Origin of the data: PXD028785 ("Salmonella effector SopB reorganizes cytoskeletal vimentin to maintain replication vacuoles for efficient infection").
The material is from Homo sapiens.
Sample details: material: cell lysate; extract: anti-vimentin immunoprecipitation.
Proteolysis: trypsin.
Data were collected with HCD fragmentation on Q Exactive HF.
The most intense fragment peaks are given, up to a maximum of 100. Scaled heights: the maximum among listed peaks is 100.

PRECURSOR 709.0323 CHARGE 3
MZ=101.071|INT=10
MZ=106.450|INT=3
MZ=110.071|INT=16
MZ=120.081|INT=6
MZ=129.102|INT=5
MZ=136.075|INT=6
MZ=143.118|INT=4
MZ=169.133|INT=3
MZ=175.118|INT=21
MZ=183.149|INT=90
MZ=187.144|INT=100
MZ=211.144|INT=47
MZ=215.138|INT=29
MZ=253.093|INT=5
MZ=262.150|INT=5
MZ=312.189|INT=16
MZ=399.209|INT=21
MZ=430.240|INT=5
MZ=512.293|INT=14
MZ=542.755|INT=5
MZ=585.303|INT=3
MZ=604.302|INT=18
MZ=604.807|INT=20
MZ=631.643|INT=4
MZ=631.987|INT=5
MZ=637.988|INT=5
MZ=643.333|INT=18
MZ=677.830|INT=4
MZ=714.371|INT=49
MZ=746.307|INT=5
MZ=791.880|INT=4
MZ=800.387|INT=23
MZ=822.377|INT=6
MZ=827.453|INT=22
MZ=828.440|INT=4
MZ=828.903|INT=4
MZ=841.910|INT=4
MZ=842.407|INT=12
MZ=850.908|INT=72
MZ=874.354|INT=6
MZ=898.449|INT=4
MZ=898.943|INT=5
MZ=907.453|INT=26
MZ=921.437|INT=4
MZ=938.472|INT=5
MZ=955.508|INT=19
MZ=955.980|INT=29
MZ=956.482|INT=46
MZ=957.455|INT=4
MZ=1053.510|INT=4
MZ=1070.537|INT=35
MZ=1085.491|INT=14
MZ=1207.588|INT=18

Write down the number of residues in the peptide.
It has 19 residues.

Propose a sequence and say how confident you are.
1. TLPLTGSTFHDQIAMLSHR	0.99

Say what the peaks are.
101.071	immonium Q
110.071	immonium H
120.081	immonium F
175.118	y1
183.149	int(LP-CO)
187.144	a2
211.144	int(LP)
215.138	b2
253.093	int(HD)
312.189	b3
399.209	y3
512.293	y4
604.302	y10²⁺
604.807	y10²⁺ iso1
643.333	y5
677.830	y11²⁺
714.371	y6
791.880	y14-NH3²⁺
800.387	y14²⁺
827.453	y7
841.910	y15-H2O²⁺
850.908	y15²⁺
898.449	b17-H2O²⁺
898.943	b17-NH3²⁺
907.453	b17²⁺
955.508	y8
955.980	y17²⁺
956.482	y17²⁺ iso1
1053.510	y9-NH3
1070.537	y9
1207.588	y10

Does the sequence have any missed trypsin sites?
No, none.